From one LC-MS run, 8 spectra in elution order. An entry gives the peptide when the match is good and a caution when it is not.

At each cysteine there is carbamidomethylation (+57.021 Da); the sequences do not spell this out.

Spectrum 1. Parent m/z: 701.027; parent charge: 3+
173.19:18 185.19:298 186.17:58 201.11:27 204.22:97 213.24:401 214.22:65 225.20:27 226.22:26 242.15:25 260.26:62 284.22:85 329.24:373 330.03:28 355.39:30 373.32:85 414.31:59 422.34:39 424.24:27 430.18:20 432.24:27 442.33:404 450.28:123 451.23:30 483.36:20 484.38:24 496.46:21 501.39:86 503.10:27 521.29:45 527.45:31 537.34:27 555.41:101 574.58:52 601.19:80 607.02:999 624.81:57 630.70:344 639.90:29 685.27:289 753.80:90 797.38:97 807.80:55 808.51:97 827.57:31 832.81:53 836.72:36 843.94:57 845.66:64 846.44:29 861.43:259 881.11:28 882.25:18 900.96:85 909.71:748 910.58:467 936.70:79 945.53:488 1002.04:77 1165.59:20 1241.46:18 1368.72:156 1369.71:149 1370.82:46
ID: VLAPGASHPGEEEGARLPEGK
Posterior probability: 0.90
Alternative assignments: -
Modified residues: none
Fragment assignments:
185.19  a2
204.22  y2
213.24  b2
284.22  b3
414.31  y8++
430.18  y4
555.41  y16+++
607.02  y18+++
630.70  y19+++
685.27  y13++
753.80  y14++
797.38  y15++
827.57  y8
836.72  b17++
909.71  y18++
1368.72  y13
1369.71  y13 isotope

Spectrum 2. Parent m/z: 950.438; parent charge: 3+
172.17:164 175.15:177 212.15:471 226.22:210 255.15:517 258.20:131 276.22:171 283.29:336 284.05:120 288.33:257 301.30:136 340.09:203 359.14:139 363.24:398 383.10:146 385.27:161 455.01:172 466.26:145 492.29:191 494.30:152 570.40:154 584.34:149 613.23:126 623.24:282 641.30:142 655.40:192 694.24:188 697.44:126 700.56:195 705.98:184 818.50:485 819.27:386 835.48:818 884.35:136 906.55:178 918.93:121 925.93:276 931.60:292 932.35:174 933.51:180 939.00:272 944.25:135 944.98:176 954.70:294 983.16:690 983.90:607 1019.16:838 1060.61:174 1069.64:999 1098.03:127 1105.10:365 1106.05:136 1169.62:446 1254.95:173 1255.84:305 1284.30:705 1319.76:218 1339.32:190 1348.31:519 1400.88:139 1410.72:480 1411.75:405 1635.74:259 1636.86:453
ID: GPGAGGDEATAGGGSAPQ(deam)PPRLEYYESEK
Posterior probability: 0.90
Alternative assignments: -
Modified residues: deamidation on Q18
Fragment assignments:
212.15  b3
255.15  a4
258.20  y2-H2O
276.22  y2
283.29  b4
340.09  b5
363.24  y3
492.29  y4
494.30  b7-H2O
570.40  y14+++
623.24  b8-H2O
641.30  b8
655.40  y5
694.24  b9-H2O
705.98  y11++
818.50  y6
884.35  b11
931.60  y28+++
983.90  y18++
1019.16  y19++
1060.61  y8
1069.64  y20++
1098.03  b24++
1105.10  y21++
1169.62  y22++
1255.84  y24++
1284.30  y25++
1319.76  y26++
1339.32  y27-H2O++
1348.31  y27++
1410.72  y11
1411.75  y11 isotope
1636.86  y13

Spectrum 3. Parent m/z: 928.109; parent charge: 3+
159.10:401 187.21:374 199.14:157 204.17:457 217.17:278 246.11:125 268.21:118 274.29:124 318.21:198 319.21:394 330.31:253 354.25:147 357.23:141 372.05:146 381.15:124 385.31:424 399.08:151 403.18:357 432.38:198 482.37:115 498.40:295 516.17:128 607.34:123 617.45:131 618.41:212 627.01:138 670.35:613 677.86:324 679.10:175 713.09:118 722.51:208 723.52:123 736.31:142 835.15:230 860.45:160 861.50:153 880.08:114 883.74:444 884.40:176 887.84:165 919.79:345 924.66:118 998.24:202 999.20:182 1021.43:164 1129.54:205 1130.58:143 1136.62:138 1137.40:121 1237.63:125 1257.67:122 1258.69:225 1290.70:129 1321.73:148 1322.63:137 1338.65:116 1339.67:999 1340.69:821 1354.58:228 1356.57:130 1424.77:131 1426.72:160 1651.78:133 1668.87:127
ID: FNSYNNAGM(ox)PPFPIIIHDEPTYAR via the M+2 peak
Posterior probability: 0.40
Alternative assignments: FN(deam)SYNNAGM(ox)PPFPIIIHDEPTYAR via the M+1 peak (0.10)
The 1 Da shift has two readings: isotope or deamidation.
Fragment assignments under the best match:
246.11  y2
607.34  y5
713.09  y12++
736.31  y6
835.15  y14++
883.74  y15++
1021.43  y18++
1338.65  b12-H2O
1356.57  b12
1424.77  y12
1668.87  y14

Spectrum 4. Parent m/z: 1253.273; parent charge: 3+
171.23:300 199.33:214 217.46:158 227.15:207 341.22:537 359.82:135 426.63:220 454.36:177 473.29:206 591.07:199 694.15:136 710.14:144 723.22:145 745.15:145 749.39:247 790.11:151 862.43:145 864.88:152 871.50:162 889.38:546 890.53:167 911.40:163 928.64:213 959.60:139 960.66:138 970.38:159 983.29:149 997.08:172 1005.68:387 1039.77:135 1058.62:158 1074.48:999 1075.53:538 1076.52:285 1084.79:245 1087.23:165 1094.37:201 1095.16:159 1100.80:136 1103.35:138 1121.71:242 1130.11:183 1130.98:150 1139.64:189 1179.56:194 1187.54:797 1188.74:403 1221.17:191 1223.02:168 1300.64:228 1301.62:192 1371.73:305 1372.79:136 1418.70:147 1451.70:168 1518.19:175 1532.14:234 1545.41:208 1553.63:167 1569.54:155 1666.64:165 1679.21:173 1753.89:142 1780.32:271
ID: VVPENLGLQEGTHELCYNTACALIGQGQLNQAMK via the M+1 peak
Posterior probability: 0.25
Alternative assignments: VVPENLGLQEGTHELCYN(deam)TACALIGQGQLNQAMK (0.20); VVPEN(deam)LGLQEGTHELCYNTACALIGQGQLNQAMK (0.15); VVPENLGLQ(deam)EGTHELCYNTACALIGQGQLNQAMK (0.10)
Fragment assignments under the best match:
171.23  a2
889.38  y8
890.53  y8 isotope
970.38  b17++
1074.48  y10
1075.53  y10 isotope
1187.54  y11
1188.74  y11 isotope
1300.64  y12
1301.62  y12 isotope
1371.73  y13
1372.79  y13 isotope
1518.19  b28-H2O++
1553.63  y28++
1666.64  y30++
1780.32  y32++

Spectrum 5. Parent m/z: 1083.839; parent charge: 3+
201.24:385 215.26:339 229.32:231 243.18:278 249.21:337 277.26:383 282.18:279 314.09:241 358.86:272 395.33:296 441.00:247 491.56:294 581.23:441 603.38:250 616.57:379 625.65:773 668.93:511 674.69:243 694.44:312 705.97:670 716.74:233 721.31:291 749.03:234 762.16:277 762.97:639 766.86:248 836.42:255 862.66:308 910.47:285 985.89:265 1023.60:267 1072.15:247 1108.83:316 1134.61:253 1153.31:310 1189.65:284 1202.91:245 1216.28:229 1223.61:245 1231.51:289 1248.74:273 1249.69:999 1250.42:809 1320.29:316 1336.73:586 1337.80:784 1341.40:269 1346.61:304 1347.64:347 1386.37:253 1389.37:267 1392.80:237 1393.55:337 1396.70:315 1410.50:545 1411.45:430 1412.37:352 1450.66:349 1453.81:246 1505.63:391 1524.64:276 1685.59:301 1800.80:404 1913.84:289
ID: EFAYGGHPYPFSGIFEISPGN(deam)ASELGETFK
Posterior probability: 0.15
Alternative assignments: EFAYGGHPYPFSGIFEISPGNASELGETFK via the M+1 peak (0.15)
The 1 Da shift has two readings: isotope or deamidation.
Fragment assignments under the best match:
249.21  a2
277.26  b2
395.33  y3
491.56  y9++
581.23  y5
694.44  y6
705.97  b13++
762.16  b7
910.47  y8
1153.31  y11
1250.42  y12
1337.80  y13
1341.40  y25++
1410.50  b13
1411.45  b13 isotope
1450.66  y14
1505.63  b14-H2O

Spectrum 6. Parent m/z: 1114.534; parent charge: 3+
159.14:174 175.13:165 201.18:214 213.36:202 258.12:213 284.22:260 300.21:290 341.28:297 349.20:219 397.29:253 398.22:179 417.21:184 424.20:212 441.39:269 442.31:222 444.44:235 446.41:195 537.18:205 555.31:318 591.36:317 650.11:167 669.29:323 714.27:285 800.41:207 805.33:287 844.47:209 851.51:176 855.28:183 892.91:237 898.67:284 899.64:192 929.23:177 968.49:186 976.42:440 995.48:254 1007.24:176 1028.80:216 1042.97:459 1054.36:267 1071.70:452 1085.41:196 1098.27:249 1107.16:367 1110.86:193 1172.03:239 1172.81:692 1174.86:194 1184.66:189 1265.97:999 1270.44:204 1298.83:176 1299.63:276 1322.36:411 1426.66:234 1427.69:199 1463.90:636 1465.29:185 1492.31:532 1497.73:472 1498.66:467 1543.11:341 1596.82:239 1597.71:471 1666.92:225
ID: SAVTGPGELWMQADDSVVAQN(deam)IHETILEAMK
Posterior probability: 0.50
Alternative assignments: SAVTGPGELWMQADDSVVAQ(deam)NIHETILEAMK (0.40)
Positional isomers that this scan does not fully resolve.
Fragment assignments under the best match:
175.13  y3++
258.12  b3
349.20  y3
591.36  y5
714.27  y12++
805.33  y7
892.91  y16++
976.42  y26+++
995.48  y27+++
1007.24  y18++
1028.80  y28+++
1042.97  y19++
1071.70  y9
1107.16  y20++
1172.81  y21++
1184.66  y10
1265.97  y22++
1299.63  y11
1322.36  y23++
1426.66  b14-NH3
1463.90  y26++
1492.31  y27++
1543.11  y28++
1597.71  y14

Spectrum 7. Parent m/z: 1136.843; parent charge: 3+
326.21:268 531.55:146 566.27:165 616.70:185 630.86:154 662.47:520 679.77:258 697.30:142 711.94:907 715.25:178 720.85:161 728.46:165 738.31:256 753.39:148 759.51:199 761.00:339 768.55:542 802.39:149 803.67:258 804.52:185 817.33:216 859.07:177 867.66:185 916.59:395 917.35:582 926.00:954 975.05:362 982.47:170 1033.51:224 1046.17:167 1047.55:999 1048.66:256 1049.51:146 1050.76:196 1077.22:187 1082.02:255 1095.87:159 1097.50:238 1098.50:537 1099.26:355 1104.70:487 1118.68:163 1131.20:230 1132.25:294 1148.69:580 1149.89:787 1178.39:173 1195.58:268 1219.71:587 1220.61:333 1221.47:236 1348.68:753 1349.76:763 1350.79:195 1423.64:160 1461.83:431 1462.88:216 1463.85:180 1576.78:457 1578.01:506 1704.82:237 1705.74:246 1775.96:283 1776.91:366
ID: S(ph)FNNHRPM(ox)DPEVIAQDIEATMNSALNELR
Posterior probability: 0.90
Alternative assignments: -
Modified residues: phosphorylation on S1 and oxidation on M8
Fragment assignments:
662.47  b11-H3PO4++
761.00  b12++
768.55  b13-H3PO4++
802.39  y7
817.33  b13++
916.59  y8
917.35  b15++
982.47  b8-H3PO4
1047.55  y9
1048.66  y9 isotope
1082.02  b19-H3PO4++
1095.87  b18++
1097.50  b9-H3PO4
1148.69  y10
1195.58  b9
1219.71  y11
1220.61  y11 isotope
1348.68  y12
1349.76  y12 isotope
1461.83  y13
1462.88  y13 isotope
1576.78  y14
1704.82  b14 or y15
1775.96  y16
1776.91  y16 isotope

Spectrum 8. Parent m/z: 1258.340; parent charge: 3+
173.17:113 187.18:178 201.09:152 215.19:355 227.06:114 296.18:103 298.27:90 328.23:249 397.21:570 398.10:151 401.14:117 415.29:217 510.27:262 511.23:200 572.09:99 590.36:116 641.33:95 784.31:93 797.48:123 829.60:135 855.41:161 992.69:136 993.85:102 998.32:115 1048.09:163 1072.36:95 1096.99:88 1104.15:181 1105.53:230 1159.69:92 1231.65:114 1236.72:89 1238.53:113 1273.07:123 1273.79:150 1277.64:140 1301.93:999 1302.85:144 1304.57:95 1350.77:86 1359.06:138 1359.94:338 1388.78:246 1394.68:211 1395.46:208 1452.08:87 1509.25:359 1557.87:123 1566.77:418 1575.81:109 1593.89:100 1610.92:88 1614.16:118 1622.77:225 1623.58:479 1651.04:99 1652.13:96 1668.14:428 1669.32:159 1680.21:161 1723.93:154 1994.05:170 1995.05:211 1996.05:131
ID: DVLSIIDDLADGPQ(deam)ILVGSSLGGWLMLHAAIARPEK via the M+1 peak
Posterior probability: 0.90
Alternative assignments: -
Modified residues: deamidation on Q14
Fragment assignments:
187.18  a2 or y3++
215.19  b2
328.23  b3
397.21  b4-H2O
398.10  b4-H2O isotope
415.29  b4
510.27  b5-H2O
641.33  b6
784.31  y7
855.41  y8
992.69  y9
993.85  y9 isotope
1105.53  y10
1236.72  y11
1273.07  y24++
1301.93  y25++
1359.06  y26++
1394.68  y27++
1509.25  y29++
1566.77  b15
1575.81  y14-NH3
1622.77  b32++ or y31++
1994.05  y19
1995.05  y19 isotope

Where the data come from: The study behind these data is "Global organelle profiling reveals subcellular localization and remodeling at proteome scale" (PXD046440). Species in the dataset: Homo sapiens and Human coronavirus OC43. The study maps the subcellular location of human proteins by immuno-capture of organelles and subcellular structures from HEK293 cells carrying CRISPR-introduced endogenous tags, followed by mass spectrometry. It also profiles how protein localization changes after infection with coronavirus OC43. A centrifugation-based nuclear/organelle/cytosol fractionation complements the immunoprecipitations. Sample details: strain: HEK293; material: cells. The sample was digested using trypsin. The spectra come from Orbitrap Fusion Lumos, and fragmentation was by HCD. MS2 resolution: low (0.5 m/z tolerance).